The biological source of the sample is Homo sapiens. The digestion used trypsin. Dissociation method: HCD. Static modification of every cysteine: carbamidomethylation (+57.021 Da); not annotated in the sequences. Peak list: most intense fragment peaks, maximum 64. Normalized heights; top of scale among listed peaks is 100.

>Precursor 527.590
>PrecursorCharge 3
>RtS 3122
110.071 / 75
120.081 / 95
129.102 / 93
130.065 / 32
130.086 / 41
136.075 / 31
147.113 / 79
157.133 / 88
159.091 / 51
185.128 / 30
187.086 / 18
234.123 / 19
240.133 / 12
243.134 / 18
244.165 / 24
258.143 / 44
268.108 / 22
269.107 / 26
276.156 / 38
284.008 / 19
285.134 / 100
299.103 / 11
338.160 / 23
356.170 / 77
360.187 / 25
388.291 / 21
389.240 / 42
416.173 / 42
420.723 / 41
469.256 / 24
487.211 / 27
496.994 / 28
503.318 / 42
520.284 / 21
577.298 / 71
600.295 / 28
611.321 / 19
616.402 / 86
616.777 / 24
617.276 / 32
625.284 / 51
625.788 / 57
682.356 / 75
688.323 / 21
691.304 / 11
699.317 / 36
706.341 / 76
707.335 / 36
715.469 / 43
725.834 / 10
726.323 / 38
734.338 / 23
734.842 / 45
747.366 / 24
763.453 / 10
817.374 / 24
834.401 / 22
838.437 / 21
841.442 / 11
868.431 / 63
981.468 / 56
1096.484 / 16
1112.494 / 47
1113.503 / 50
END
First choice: LAFHMFQEGMLEK
Confidence in the match: 0.99
PTMs: none; Share of listed intensity explained: 63%; Cleavages seen: 12 of 12; Protein: Mediator of RNA polymerase II transcription subunit 12-like protein (MED12L, Q86YW9); Location: 236-248
Peak labels:
  147.113 y(1)
  276.156 y(2)
  389.240 y(3)
  520.284 y(4)
  577.298 y(5)
  706.341 y(6)
  834.401 y(7)
  981.468 y(8)
  1112.494 y(9)
  625.284 y(10)^2
  734.338 y(12)^2
  185.128 b(2)
  469.256 b(4)
  600.295 b(5)
  747.366 b(6)
  129.102 y(1)-H2O
  130.086 y(1)-NH3
  258.143 y(2)-H2O
  688.323 y(6)-H2O
  817.374 y(7)-NH3
  616.777 y(10)-NH3^2
  725.834 y(12)-NH3^2
  157.133 a(2)
  243.134 int. LE
  269.107 int. HM
  285.134 int. FH
  356.170 int. AFH
  416.173 int. FHM
  487.211 int. AFHM
  110.071 immonium H
  120.081 immonium F
  617.276 y(10)-NH3^2 isotope
  625.788 y(10)^2 isotope
  1113.503 y(9) isotope